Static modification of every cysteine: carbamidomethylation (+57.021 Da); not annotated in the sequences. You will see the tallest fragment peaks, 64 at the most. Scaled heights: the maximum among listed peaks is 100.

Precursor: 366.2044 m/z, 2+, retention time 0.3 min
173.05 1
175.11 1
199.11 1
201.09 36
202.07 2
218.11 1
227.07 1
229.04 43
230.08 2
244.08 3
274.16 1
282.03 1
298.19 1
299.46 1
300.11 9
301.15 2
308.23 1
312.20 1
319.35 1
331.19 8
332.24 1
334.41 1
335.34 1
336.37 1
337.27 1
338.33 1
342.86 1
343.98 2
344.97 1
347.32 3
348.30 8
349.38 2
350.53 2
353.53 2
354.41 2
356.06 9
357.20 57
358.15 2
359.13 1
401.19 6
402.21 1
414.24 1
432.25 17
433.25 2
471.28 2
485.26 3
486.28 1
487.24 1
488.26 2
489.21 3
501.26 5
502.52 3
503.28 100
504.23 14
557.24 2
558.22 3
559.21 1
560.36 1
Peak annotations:
m/z 331.19: y3
m/z 432.25: y4
m/z 503.28: y5
m/z 229.04: b2
m/z 300.11: b3
m/z 401.19: b4
m/z 485.26: y5-H2O
m/z 201.09: a2
m/z 357.20: prec-H2O^2+
m/z 402.21: b4 isotope
m/z 433.25: y4 isotope
m/z 504.23: y5 isotope
ID: DIATGVR
Confidence: confident, 99%
Elemental formula: C30H54N10O11 | Monoisotopic mass: 730.3974 Da | Error: -4.2 ppm | Share of listed intensity explained: 76% | Bonds covered: 3 of 6

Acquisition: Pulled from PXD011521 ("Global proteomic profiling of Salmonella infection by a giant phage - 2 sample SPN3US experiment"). Peptides were produced with trypsin as the protease. For these measurements the instrument was LTQ Orbitrap Velos. Fragments were measured at unit resolution, so match them within 0.5 m/z.